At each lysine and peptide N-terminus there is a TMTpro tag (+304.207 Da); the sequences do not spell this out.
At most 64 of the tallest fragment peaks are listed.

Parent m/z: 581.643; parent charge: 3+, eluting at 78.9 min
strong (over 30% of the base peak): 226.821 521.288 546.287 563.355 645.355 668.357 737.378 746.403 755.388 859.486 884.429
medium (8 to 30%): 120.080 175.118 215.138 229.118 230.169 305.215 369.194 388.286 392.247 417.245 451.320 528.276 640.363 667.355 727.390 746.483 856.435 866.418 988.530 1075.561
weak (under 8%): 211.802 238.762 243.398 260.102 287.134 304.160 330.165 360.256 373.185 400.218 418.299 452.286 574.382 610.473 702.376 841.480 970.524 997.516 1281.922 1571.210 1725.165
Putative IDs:
- SEFSELTVELER, 99%
Modified residues: only the fixed ones
Chemical formula: C70[13C]7H124N16[15N]2O27
Share of listed intensity explained: 72%
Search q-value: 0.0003
Protein match: histidine kinase (Bd3450, Q6MHT8)
Protein's organism: Bdellovibrio bacteriovorus
Precursor neutral mass: 1741.907 Da
Residues whose order the peaks leave open: none
Assignments:
120.080: imm. F
175.118: y1
215.138: int(LT)
229.118: int(VE)
287.134: y2-NH3
304.160: y2
305.215: whole tag
330.165: int(SEL)
392.247: b1
400.218: y3-NH3
417.245: y3
521.288: b2
528.276: y4-H2O
546.287: y4
640.363: a3
645.355: y5
668.357: b3
727.390: a4
737.378: b4-H2O
746.403: y6
755.388: b4
841.480: y7-H2O
856.435: a5
859.486: y7
866.418: b5-H2O
884.429: b5
970.524: y8-H2O
988.530: y8
997.516: b6
1075.561: y9

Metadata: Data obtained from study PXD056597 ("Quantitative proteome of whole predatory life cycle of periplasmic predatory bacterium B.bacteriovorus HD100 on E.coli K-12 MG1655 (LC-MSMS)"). Organism(s): Bdellovibrio bacteriovorus HD100. Protease used: trypsin. MS/MS acquired on Orbitrap Fusion Lumos.